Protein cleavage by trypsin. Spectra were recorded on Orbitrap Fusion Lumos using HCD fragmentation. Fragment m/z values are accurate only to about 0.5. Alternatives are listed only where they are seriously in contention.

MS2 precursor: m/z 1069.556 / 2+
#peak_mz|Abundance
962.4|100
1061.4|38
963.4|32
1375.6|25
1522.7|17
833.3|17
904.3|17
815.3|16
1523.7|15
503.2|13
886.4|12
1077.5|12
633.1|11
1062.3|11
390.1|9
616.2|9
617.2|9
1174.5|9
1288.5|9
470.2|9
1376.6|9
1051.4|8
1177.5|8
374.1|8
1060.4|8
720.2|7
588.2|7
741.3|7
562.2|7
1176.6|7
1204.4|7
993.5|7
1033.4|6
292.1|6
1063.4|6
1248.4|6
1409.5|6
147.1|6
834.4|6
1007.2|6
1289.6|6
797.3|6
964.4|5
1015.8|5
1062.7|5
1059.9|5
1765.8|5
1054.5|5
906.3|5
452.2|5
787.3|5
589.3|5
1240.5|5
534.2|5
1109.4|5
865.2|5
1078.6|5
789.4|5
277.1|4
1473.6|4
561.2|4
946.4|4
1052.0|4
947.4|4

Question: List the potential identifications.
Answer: IIM[Oxidation]ELFSNIVPQTAENFR
ID confidence: near certain

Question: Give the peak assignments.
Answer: y7+ = 865.2 | y8+ +P = 962.4 | y9+ +V = 1061.4 | y10+ +I = 1174.5 | y11+ +N = 1288.5 | y12+ +S = 1375.6 | y13+ +F = 1522.7 | b3+ +IIM[Oxidation] = 374.1 | b4+ +E = 503.2 | b5+ +L = 616.2 | b8+ +FSN = 964.4 | b9+ +I = 1077.5 | b10+ +V = 1176.6 | y6-NH3+ = 720.2 | b7-NH3+ = 833.3 | b8-H2O+ = 946.4 | a5+ = 588.2 | b7-NH3+ iso1 = 834.4 | y8+ iso1 = 963.4 | y9+ iso1 = 1062.3 | b9+ iso1 = 1078.6 | y11+ iso1 = 1289.6 | y12+ iso1 = 1376.6 | y13+ iso1 = 1523.7

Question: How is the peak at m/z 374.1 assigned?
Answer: Ion: b3+. m/z: 374.1. Corresponds to the first 3 residues (IIM), charge 1+.

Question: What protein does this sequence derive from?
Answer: E3 SUMO-protein ligase RanBP2 (Ranbp2, Q9ERU9), residues 2909 to 2926.

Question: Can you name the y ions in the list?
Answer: y7, y8, y9, y10, y11, y12 and y13.

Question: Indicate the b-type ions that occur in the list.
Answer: b3, b4, b5, b8, b9 and b10.